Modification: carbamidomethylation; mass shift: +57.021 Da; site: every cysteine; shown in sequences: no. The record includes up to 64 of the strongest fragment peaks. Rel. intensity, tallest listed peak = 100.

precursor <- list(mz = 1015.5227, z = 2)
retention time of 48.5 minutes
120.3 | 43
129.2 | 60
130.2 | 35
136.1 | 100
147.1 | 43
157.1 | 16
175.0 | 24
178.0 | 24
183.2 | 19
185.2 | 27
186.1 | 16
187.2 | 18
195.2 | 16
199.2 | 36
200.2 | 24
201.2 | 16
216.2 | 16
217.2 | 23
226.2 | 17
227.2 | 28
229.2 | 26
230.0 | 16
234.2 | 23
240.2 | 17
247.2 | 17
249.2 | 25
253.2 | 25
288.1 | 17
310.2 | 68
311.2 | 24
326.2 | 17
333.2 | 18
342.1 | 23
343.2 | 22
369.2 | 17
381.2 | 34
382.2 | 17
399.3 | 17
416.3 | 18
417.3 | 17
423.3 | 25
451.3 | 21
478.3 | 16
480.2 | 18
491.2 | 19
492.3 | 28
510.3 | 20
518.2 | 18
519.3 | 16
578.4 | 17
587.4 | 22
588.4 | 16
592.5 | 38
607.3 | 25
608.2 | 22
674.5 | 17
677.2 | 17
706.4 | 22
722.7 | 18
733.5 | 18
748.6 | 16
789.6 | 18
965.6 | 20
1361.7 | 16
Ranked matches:
1) LIAGHDVTASFANFYLYK, 99%
Mods: none
Chemical formula: C97H140N22O26
Explained intensity: 36%
Bonds covered: 10 of 17
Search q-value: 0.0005
Matched peaks: 120.3: immonium F; 129.2: y1-H2O; 136.1: immonium Y; 147.1: y1; 199.2: a2; 227.2: b2; 310.2: y2; 423.3: y3; 492.3: b5; 592.5: b12(2+); 607.3: b6; 706.4: b7; 733.5: y5; 965.6: b10

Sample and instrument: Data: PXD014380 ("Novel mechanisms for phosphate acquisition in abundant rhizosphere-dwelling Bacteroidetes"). Organism(s): Flavobacterium sp. 316. Conditions of this sample: strain: DSM2064 (UW101); treatment: phosphate replete; dose: 1.4 mM KH2PO4; medium: Minimal A medium with glucose. The digestion used trypsin. Acquired on Orbitrap Fusion ETD. Fragments were measured at unit resolution, so match them within 0.5 m/z.